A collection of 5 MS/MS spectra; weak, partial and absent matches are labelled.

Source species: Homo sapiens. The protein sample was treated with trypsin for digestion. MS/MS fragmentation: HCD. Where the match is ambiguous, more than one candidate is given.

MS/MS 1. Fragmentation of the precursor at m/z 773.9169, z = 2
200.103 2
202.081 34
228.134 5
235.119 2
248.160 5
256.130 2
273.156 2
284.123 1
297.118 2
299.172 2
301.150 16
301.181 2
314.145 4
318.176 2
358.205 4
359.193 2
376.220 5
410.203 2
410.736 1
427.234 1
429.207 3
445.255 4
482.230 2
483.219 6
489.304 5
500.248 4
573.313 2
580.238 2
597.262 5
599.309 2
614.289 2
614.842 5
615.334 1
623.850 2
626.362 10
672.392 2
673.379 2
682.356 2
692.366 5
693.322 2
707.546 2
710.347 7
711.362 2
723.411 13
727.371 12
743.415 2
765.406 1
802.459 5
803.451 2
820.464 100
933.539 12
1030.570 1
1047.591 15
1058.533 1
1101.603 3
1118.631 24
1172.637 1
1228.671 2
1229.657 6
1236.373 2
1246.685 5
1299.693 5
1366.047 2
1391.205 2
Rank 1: SNVQANLPPHIQTK (confidence 99%)
Annotation: 248.160 is y2, 376.220 is y3, 489.304 is y4, 626.362 is y5, 723.411 is y6, 820.464 is y7, 410.736 is y7++, 933.539 is y8, 1047.591 is y9, 1118.631 is y10, 1246.685 is y11, 623.850 is y11++, 673.379 is y12++, 202.081 is b2, 301.150 is b3, 429.207 is b4, 500.248 is b5, 614.289 is b6, 727.371 is b7, 1058.533 is b10, 358.205 is y3-H2O, 359.193 is y3-NH3, 802.459 is y7-H2O, 1030.570 is y9-NH3, 1101.603 is y10-NH3, 1228.671 is y11-H2O, 1229.657 is y11-NH3, 614.842 is y11-H2O++, 615.334 is y11-NH3++, 284.123 is b3-NH3, 482.230 is b5-H2O, 483.219 is b5-NH3, 597.262 is b6-NH3, 710.347 is b7-NH3, 273.156 is a3, 765.406 is prec-NH3++, 200.103 is int. QA, 228.134 is int. VQ, 235.119 is int. PH, 299.172 is int. VQA, 314.145 is int. QAN, 445.255 is int. LPPH, 573.313 is int. PPHIQ

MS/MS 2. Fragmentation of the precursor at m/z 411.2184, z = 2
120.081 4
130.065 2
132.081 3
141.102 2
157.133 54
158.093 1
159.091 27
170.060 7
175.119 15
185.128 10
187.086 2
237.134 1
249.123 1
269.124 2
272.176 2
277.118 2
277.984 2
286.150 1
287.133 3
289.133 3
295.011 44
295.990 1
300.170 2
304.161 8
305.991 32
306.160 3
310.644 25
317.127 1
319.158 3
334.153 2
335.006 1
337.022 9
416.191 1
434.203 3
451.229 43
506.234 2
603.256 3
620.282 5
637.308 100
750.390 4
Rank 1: ALWFER (confidence 99%)
Annotation: 175.119 is y1, 304.161 is y2, 451.229 is y3, 637.308 is y4, 319.158 is y4++, 750.390 is y5, 185.128 is b2, 158.093 is y1-NH3, 286.150 is y2-H2O, 287.133 is y2-NH3, 434.203 is y3-NH3, 620.282 is y4-NH3, 310.644 is y4-NH3++, 157.133 is a2, 249.123 is int. FE-CO, 272.176 is int. LW-CO, 277.118 is int. FE, 300.170 is int. LW, 306.160 is int. WF-CO, 334.153 is int. WF, 120.081 is immonium F, 159.091 is immonium W

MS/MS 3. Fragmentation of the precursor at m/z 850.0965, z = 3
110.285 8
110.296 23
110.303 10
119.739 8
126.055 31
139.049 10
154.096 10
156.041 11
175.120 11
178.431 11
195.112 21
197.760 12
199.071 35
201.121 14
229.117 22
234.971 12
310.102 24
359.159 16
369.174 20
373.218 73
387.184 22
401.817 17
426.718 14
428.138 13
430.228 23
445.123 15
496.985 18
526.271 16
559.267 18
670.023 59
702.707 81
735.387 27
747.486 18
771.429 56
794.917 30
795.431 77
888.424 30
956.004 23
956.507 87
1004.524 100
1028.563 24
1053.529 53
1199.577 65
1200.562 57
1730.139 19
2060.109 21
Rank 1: (+43.01)-SSEPPPPPQPPTHQASVGLLDTPR (confidence 90%)
Annotation: 175.120 is y1, 373.218 is y3, 771.429 is y7, 1028.563 is y10, 794.917 is y15++, 956.004 is y18++, 1004.524 is y19++

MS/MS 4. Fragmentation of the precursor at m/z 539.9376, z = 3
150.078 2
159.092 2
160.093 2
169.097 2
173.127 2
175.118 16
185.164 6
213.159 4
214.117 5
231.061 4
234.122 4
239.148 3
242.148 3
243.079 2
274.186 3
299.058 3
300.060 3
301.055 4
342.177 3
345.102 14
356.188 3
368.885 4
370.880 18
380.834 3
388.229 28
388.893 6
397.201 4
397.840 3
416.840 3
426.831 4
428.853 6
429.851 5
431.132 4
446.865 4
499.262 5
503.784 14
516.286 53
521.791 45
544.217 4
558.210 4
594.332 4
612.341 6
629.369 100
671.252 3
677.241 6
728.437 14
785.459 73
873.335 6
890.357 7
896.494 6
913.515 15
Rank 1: GGVNDN(+0.98)FQGVLQNVR (confidence 55%); or GGVN(+0.98)DNFQGVLQNVR (confidence 40%)
The peaks do not settle the modification site.
Annotation under the best match: 175.118 is y1, 274.186 is y2, 388.229 is y3, 516.286 is y4, 629.369 is y5, 728.437 is y6, 785.459 is y7, 913.515 is y8, 214.117 is b3, 558.210 is b6, 890.357 is b9, 499.262 is y4-NH3, 612.341 is y5-NH3, 896.494 is y8-NH3, 873.335 is b9-NH3, 185.164 is int. VL-CO, 213.159 is int. VL, 231.061 is int. DN(+0.98), 242.148 is int. LQ, 342.177 is int. QNV, 345.102 is int. NDN(+0.98)

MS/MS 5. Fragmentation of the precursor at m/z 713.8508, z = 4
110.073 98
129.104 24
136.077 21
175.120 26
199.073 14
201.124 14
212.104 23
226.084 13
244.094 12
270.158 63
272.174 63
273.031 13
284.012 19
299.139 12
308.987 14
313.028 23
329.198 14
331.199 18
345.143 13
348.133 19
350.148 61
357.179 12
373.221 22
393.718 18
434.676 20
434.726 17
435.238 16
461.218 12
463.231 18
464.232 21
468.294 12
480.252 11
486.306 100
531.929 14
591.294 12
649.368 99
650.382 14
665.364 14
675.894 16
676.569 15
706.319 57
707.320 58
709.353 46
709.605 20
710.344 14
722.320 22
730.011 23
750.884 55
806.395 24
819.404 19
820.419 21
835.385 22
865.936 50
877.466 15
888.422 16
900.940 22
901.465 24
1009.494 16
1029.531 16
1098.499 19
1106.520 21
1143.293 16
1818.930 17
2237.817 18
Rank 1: QTHLQDLSEATQDVKEENHYLTPR (confidence 90%)
Annotation: 175.120 is y1, 272.174 is y2, 373.221 is y3, 486.306 is y4, 649.368 is y5, 393.718 is y6++, 1029.531 is y8, 750.884 is y12++, 900.940 is y15++, 480.252 is b4, 468.294 is y4-H2O, 806.395 is y13-NH3++, 212.104 is b2-H2O, 350.148 is b3-NH3, 463.231 is b4-NH3, 591.294 is b5-NH3, 706.319 is b6-NH3, 819.404 is b7-NH3, 1106.520 is b10-NH3, 709.353 is prec-H2O++++, 709.605 is prec-NH3++++, 201.124 is int. LS, 244.094 is int. QD, 345.143 is int. TQD, 357.179 is int. LQD, 110.073 is immonium H, 136.077 is immonium Y